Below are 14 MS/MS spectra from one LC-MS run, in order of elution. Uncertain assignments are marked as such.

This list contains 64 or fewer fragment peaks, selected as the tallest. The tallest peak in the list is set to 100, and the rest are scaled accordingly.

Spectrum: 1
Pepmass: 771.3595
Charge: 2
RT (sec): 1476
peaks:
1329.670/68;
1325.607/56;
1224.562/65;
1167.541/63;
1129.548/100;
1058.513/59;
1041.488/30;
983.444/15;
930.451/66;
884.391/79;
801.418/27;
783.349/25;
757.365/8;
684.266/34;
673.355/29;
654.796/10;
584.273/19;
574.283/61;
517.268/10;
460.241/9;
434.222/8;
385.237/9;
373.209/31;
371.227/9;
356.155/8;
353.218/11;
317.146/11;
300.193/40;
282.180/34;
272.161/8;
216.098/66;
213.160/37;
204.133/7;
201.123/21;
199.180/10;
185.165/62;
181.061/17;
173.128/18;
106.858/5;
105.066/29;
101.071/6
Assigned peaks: 204.133 = y2, 434.222 = y4, 684.266 = y6, 783.349 = y7, 884.391 = y8, 983.444 = y9, 1167.541 = y11, 584.273 = y11++, 1224.562 = y12, 1325.607 = y13, 216.098 = b2, 317.146 = b3, 654.796 = y13-NH3++, 356.155 = b4-H2O, 282.180 = VTV-H2O internal, 300.193 = VTV internal, 101.071 = imm(Q)
Peptide call: SQTGPSVTVTC[Methylthio]TEGK selected as M+1
Est. probability: 0.90
Alternatives: nothing close
PTMs: methylthio (MMTS) blocking on C11
Calculated monoisotopic mass: 1539.6909 Da
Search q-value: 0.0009
Observed mass: 1540.704 Da (M+1 peak)

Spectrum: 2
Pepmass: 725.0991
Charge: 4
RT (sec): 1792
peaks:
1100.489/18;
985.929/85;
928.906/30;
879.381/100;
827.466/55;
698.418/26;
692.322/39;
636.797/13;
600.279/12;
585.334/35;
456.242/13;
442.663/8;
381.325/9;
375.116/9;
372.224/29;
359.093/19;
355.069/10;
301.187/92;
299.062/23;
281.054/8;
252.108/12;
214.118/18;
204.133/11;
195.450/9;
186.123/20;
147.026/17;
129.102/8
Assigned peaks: 204.133 = y2, 301.187 = y3, 372.224 = y4, 585.334 = y6, 698.418 = y7, 827.466 = y8, 252.108 = b2, 692.322 = b12++, 879.381 = b16++, 928.906 = b17++, 985.929 = b18++, 129.102 = y1-H2O, 186.123 = y2-H2O, 214.118 = VN internal, 375.116 = N[Deamidated]SGD internal, 456.242 = NVEI internal
Peptide call: NHKEEMSQLTGQN[Deamidated]SGDVNVEINVAPGK selected as M+1
Est. probability: 0.90
Alternatives: nothing close
PTMs: deamidation on N13
Calculated monoisotopic mass: 2895.3669 Da
Observed mass: 2896.367 Da (M+1 peak)

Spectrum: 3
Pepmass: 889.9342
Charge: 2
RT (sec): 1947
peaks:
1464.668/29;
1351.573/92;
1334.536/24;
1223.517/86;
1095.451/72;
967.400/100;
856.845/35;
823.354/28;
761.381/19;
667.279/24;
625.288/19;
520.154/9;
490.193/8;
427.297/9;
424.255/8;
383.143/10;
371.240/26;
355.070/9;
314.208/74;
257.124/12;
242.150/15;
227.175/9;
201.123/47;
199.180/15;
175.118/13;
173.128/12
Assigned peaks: 175.118 = y1, 371.240 = y3, 761.381 = y7, 967.400 = y9, 1095.451 = y10, 1223.517 = y11, 1351.573 = y12, 1464.668 = y13, 201.123 = b2, 314.208 = b3, 427.297 = b4, 1334.536 = y12-NH3, 667.279 = y12-H2O++, 173.128 = a2, 199.180 = LI-CO internal, 227.175 = LI internal, 242.150 = IQ internal, 257.124 = QQ internal
Peptide call: SLIIQQQGC[Methylthio]SSSEPVR selected as M+1
Est. probability: 0.99
Alternatives: nothing close
PTMs: methylthio (MMTS) blocking on C9
Calculated monoisotopic mass: 1776.8499 Da
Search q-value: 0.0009
Observed mass: 1777.854 Da (M+1 peak)

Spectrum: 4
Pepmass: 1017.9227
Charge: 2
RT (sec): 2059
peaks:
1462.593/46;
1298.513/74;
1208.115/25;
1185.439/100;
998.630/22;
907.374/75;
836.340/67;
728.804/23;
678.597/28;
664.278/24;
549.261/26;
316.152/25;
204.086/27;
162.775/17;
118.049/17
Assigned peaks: 549.261 = y5, 664.278 = y6, 836.340 = y8, 907.374 = y9, 1298.513 = y12, 316.152 = b3
Peptide call: LSDAGQYLC[Methylthio]Q[Deamidated]AGDDSNSNK selected as M+2
Est. probability: 0.50
Alternatives: LSDAGQYLC[Methylthio]QAGDDSNSNK selected as M+3 (0.35); LSDAGQ[Deamidated]YLC[Methylthio]QAGDDSNSNK selected as M+2 (0.05)
Observed mass: 2033.831 Da (M+2 peak)

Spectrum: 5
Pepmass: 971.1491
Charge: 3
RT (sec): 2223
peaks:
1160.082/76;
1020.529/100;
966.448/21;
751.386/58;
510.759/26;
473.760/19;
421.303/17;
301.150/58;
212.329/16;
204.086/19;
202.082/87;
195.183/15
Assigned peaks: 751.386 = y7, 1020.529 = y10, 510.759 = y10++, 1160.082 = y23++, 202.082 = b2, 301.150 = b3
Peptide call: SNVYQPTEM[Oxidation]AVVLNGGTIPTAPPSHTGR selected as M+1
Est. probability: 0.35
Alternatives: SNVYQPTEM[Oxidation]AVVLN[Deamidated]GGTIPTAPPSHTGR (0.15); SNVYQ[Deamidated]PTEM[Oxidation]AVVLNGGTIPTAPPSHTGR (0.05)
Observed mass: 2910.425 Da (M+1 peak)

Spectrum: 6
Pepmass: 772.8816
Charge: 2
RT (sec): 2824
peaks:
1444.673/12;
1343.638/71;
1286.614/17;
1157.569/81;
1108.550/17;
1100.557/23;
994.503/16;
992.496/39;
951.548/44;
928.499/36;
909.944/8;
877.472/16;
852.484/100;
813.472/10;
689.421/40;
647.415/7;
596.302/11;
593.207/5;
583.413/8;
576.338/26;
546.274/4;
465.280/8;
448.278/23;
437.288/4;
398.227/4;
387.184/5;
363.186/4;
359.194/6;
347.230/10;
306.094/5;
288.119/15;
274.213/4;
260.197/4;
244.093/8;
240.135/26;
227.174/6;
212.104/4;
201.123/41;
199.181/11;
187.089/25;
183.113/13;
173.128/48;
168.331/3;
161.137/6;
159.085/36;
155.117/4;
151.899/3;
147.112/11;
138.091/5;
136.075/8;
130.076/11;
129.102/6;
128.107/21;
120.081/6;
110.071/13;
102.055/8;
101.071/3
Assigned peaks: 147.112 = y1, 260.197 = y2, 347.230 = y3, 448.278 = y4, 576.338 = y5, 689.421 = y6, 852.484 = y7, 951.548 = y8, 1100.557 = y9, 1157.569 = y10, 1286.614 = y11, 1343.638 = y12, 1444.673 = y13, 201.123 = b2, 387.184 = b4, 593.207 = b6, 129.102 = y1-H2O, 183.113 = b2-H2O, 240.135 = b3-H2O, 173.128 = a2, 359.194 = a4, 244.093 = GEG internal, 288.119 = TGE internal, 306.094 = GC[Methylthio]V internal, 101.071 = imm(Q), 102.055 = imm(E), 136.075 = imm(Y)
Peptide call: VTGEGC[Methylthio]VYLQTSLK selected as M+1
Est. probability: 0.99
Alternatives: nothing close
PTMs: methylthio (MMTS) blocking on C6
Calculated monoisotopic mass: 1542.7422 Da
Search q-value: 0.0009
Observed mass: 1543.749 Da (M+1 peak)

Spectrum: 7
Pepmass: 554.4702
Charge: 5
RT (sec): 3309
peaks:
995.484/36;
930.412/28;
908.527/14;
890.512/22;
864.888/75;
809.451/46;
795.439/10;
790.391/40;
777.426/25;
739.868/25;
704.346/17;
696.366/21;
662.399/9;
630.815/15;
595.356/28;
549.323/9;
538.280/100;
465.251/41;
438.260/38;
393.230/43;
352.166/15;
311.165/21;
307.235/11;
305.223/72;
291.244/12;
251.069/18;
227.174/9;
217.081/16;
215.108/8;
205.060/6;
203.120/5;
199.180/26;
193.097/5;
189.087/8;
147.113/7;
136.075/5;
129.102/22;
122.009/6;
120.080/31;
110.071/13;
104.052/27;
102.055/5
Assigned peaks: 147.113 = y1, 630.815 = y10++, 704.346 = y11++, 739.868 = y12++, 790.391 = y13++, 864.888 = y14++, 930.412 = y15++, 595.356 = b5, 809.451 = b7, 908.527 = b8, 129.102 = y1-H2O, 890.512 = b8-H2O, 102.055 = imm(E), 104.052 = imm(M), 110.071 = imm(H), 120.080 = imm(F)
Peptide call: LVRPEVDVMC[Methylthio]TAFHDNEETFLKK selected as M+1
Est. probability: 0.90
Alternatives: nothing close
PTMs: methylthio (MMTS) blocking on C10
Calculated monoisotopic mass: 2766.3179 Da
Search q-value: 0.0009
Observed mass: 2767.315 Da (M+1 peak)

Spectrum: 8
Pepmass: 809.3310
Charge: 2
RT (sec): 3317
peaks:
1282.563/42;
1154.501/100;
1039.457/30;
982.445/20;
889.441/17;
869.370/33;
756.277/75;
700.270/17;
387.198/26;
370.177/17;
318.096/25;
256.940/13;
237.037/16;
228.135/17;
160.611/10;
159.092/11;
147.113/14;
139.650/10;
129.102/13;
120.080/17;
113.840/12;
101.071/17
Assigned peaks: 387.198 = y3, 756.277 = y6, 869.370 = y7, 982.445 = y8, 1039.457 = y9, 1154.501 = y10, 1282.563 = y11, 237.037 = b2, 370.177 = y3-NH3, 318.096 = b3-H2O, 228.135 = VQ internal, 101.071 = imm(Q)
Peptide call: C[Methylthio]SVQN[Deamidated]GLLGC[Methylthio]YPDR
Est. probability: 0.90
Alternatives: nothing close
PTMs: methylthio (MMTS) blocking on C1, deamidation on N5 and methylthio (MMTS) blocking on C10
Calculated monoisotopic mass: 1616.6455 Da
Observed mass: 1616.647 Da

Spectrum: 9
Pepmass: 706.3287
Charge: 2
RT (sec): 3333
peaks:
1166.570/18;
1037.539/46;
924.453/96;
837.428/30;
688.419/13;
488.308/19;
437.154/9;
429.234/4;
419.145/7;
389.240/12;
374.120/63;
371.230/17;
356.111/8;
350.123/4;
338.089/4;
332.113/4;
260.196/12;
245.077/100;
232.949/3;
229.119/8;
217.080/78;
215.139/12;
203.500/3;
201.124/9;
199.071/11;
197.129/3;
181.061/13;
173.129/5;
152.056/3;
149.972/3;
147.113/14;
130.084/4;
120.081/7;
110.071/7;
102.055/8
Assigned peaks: 147.113 = y1, 260.196 = y2, 389.240 = y3, 488.308 = y4, 688.419 = y6, 837.428 = y7, 924.453 = y8, 1037.539 = y9, 1166.570 = y10, 245.077 = b2, 374.120 = b3, 130.084 = y1-NH3, 371.230 = y3-H2O, 356.111 = b3-H2O, 217.080 = a2, 173.129 = LS-CO internal, 201.124 = LS internal, 229.119 = VE internal, 332.113 = LSC[Methylthio]-H2O internal, 350.123 = LSC[Methylthio] internal, 429.234 = TVVE internal, 437.154 = SC[Methylthio]TV internal, 102.055 = imm(E)
Peptide call: DEELSC[Methylthio]TVVELK selected as M+1
Est. probability: 0.99
Alternatives: nothing close
PTMs: methylthio (MMTS) blocking on C6
Calculated monoisotopic mass: 1409.6418 Da
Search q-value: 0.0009
Observed mass: 1410.643 Da (M+1 peak)

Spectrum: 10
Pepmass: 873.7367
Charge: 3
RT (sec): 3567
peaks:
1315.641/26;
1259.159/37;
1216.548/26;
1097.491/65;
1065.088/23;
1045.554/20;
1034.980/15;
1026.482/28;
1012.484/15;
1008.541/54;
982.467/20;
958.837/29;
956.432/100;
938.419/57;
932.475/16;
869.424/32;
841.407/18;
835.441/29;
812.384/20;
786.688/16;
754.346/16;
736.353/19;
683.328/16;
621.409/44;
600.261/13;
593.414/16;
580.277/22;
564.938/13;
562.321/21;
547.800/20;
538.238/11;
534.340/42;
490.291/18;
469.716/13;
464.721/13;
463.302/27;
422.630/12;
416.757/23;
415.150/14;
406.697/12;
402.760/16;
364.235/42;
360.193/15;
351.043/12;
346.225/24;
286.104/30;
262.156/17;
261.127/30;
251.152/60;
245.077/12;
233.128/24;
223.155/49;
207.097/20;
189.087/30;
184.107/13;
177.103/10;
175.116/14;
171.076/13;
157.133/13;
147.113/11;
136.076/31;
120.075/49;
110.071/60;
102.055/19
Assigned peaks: 207.097 = y2, 251.152 = b2, 364.235 = b3, 463.302 = b4, 534.340 = b5, 683.328 = b6, 812.384 = b7, 406.697 = b7++, 956.432 = b9, 1216.548 = b11, 1315.641 = b12, 1034.980 = b19++, 102.055 = y1-H2O, 189.087 = y2-H2O, 346.225 = b3-H2O, 938.419 = b9-H2O, 469.716 = b9-H2O++, 982.467 = b18-H2O++, 223.155 = a2, 245.077 = ED internal, 360.193 = PYV internal, 110.071 = imm(H), 136.076 = imm(Y)
Peptide call: HIIVAC[Methylthio]EGSPYVPVHFDASVEDST selected as M+1
Est. probability: 0.90
Alternatives: nothing close
PTMs: methylthio (MMTS) blocking on C6
Calculated monoisotopic mass: 2617.1829 Da
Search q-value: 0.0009
Observed mass: 2618.188 Da (M+1 peak)

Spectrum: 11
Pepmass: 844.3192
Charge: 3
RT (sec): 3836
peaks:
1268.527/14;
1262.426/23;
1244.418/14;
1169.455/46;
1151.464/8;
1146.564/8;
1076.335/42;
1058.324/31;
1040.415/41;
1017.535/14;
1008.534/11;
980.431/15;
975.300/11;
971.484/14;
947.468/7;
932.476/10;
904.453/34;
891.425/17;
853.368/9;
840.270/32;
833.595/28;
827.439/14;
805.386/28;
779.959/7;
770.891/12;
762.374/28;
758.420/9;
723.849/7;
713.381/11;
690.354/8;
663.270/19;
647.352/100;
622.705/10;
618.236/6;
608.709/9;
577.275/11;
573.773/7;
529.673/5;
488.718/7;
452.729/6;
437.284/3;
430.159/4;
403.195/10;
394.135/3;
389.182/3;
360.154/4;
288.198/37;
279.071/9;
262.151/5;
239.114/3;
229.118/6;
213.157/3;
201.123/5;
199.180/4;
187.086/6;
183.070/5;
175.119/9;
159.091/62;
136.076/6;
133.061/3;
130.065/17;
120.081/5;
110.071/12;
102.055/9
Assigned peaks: 175.119 = y1, 288.198 = y2, 647.352 = y5, 762.374 = y6, 891.425 = y7, 1040.415 = y8, 1169.455 = y9, 1268.527 = y10, 975.300 = b8, 1076.335 = b9, 1262.426 = b10, 1151.464 = y9-H2O, 1058.324 = b9-H2O, 529.673 = b9-H2O++, 1244.418 = b10-H2O, 622.705 = b10-H2O++, 201.123 = VE-CO internal, 229.118 = VE internal, 360.154 = DPF internal, 102.055 = imm(E), 110.071 = imm(H), 120.081 = imm(F), 159.091 = imm(W)
Peptide call: NTC[Methylthio]NHDEDTWVEC[Methylthio]EDPFDLR selected as M+1
Est. probability: 0.99
Alternatives: nothing close
PTMs: methylthio (MMTS) blocking on C3 and methylthio (MMTS) blocking on C13
Calculated monoisotopic mass: 2528.9341 Da
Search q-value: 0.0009
Observed mass: 2529.936 Da (M+1 peak)

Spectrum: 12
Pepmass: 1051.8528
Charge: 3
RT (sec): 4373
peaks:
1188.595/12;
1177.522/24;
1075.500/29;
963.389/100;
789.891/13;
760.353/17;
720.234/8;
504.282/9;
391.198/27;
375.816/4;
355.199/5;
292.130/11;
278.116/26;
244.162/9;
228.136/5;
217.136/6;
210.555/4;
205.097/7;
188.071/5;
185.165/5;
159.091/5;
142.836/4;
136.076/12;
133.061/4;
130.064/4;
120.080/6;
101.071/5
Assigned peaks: 244.162 = y2, 963.389 = y8, 1177.522 = y10, 278.116 = b2, 391.198 = b3, 504.282 = b4, 789.891 = b13++, 355.199 = y3-H2O, 228.136 = NI internal, 720.234 = PQTC[Methylthio]DE internal, 760.353 = PEKEEF internal, 101.071 = imm(Q), 120.080 = imm(F), 136.076 = imm(Y)
Peptide call: YNILPEKEEFPFALGVQTLPQTC[Methylthio]DEPK selected as M+1
Est. probability: 0.90
Alternatives: nothing close
PTMs: methylthio (MMTS) blocking on C23
Calculated monoisotopic mass: 3151.5246 Da
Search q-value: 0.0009
Observed mass: 3152.537 Da (M+1 peak)

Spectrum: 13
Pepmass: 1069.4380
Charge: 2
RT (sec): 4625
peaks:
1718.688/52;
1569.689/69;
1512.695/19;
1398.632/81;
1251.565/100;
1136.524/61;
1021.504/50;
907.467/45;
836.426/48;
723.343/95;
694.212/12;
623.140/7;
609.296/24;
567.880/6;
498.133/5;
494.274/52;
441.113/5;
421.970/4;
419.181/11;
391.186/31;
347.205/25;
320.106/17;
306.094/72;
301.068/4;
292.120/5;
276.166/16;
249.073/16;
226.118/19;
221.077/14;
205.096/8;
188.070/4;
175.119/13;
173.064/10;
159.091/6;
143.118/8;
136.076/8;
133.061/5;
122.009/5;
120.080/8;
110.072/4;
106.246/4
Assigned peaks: 175.119 = y1, 276.166 = y2, 347.205 = y3, 494.274 = y4, 609.296 = y5, 723.343 = y6, 836.426 = y7, 907.467 = y8, 1021.504 = y9, 1136.524 = y10, 1251.565 = y11, 1398.632 = y12, 1512.695 = y13, 1569.689 = y14, 1718.688 = y15, 249.073 = b2, 306.094 = b3, 419.181 = b4, 221.077 = a2, 391.186 = a4, 120.080 = imm(F)
Peptide call: VC[Methylthio]GLC[Methylthio]GNFDDNAINDFATR selected as M+1
Est. probability: 0.99
Alternatives: nothing close
PTMs: methylthio (MMTS) blocking on C2 and methylthio (MMTS) blocking on C5
Calculated monoisotopic mass: 2135.8533 Da
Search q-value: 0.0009
Observed mass: 2136.861 Da (M+1 peak)

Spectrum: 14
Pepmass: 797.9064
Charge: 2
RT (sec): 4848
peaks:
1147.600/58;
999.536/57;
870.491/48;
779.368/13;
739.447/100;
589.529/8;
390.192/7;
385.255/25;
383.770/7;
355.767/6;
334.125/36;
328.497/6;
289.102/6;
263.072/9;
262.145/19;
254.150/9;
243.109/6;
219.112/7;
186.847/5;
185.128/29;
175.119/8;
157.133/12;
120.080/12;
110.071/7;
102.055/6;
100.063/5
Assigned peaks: 175.119 = y1, 385.255 = y3, 739.447 = y7, 870.491 = y8, 999.536 = y9, 185.128 = b2, 334.125 = b3, 157.133 = a2, 254.150 = GVP internal, 102.055 = imm(E), 120.080 = imm(F)
Peptide call: ALC[Methylthio]LFEMPTGVPLR selected as M+2
Est. probability: 0.99
Alternatives: nothing close
PTMs: methylthio (MMTS) blocking on C3
Calculated monoisotopic mass: 1591.7925 Da
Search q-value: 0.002
Observed mass: 1593.798 Da (M+2 peak)

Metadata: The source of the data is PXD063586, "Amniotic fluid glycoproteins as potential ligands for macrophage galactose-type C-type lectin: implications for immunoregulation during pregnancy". Source species: Homo sapiens. Lectin (MGL, WFL, VVL) pull-down from amniotic fluid; TCEP reduction, MMTS alkylation, trypsin digestion; Evosep One with PepSep C18 column (44 or 88 min gradient); Orbitrap Exploris 480, positive mode, DDA top 40, HCD. Recorded for this sample: material: amniotic fluid. Proteins were cut into peptides with trypsin. Measured on Orbitrap Exploris 480.